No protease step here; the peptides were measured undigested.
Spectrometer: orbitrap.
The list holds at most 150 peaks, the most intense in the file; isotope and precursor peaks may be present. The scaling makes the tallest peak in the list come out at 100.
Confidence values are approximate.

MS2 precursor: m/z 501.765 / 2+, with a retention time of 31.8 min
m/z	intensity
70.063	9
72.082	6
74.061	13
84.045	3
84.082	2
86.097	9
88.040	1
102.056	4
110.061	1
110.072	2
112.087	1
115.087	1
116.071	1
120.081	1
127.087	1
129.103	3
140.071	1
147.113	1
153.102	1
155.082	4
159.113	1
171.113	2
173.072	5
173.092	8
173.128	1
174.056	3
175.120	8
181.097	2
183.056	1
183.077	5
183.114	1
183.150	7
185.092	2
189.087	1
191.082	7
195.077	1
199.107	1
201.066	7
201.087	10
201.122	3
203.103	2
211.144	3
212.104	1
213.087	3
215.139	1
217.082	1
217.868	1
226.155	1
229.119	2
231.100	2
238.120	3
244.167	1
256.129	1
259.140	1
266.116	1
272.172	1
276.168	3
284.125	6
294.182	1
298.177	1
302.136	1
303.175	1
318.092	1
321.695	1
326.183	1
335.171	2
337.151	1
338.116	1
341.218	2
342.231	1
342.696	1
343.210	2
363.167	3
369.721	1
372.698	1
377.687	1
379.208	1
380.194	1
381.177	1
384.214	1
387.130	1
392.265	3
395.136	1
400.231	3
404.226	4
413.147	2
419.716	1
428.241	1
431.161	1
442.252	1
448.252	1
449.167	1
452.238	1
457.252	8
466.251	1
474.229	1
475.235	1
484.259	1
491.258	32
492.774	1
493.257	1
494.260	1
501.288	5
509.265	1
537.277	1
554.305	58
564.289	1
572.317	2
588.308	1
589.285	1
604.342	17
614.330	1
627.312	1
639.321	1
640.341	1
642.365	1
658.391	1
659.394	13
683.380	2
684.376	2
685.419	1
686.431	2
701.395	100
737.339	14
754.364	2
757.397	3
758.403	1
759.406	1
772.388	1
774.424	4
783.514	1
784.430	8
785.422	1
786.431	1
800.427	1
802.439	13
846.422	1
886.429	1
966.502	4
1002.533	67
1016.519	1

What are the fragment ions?
175.120: y1 +R, 276.168: y2 +T, 404.226: y3 +Q, 491.258: y4 +S, 604.342: y5 +L, 701.395: y6 +P, 802.439: y7 +T, 201.087: b2 +EA, 302.136: b3 +T, 259.140: y2-17, 474.229: y4-17, 683.380: y6-18, 784.430: y7-18, 785.422: y7-17, 428.241: y8-18(2+), 183.077: b2-18, 284.125: b3-18, 381.177: b4-18, 102.056: a1, 173.092: a2, 493.257: precursor-17(2+), 171.113: int(TP-28), 173.128: int(LS-28), 181.097: int(TP-18), 183.114: int(LS-18), 183.150: int(PL-28), 199.107: int(TP), 201.122: int(LS), 211.144: int(PL), 298.177: int(PLS), 70.063: P immonium, 74.061: T immonium, 84.045: E-18 immonium, 86.097: L/I immonium, 112.087: R-17 immonium, 475.235: y4-17 iso1, 786.431: y7-17 iso1

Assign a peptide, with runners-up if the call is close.
EATPLSQTR
ID confidence: 99%

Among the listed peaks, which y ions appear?
y1, y2, y3, y4, y5, y6 and y7.

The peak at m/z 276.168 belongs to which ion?
Peak m/z 276.168 -> y2: the last 2 residues (TR), charge 1+.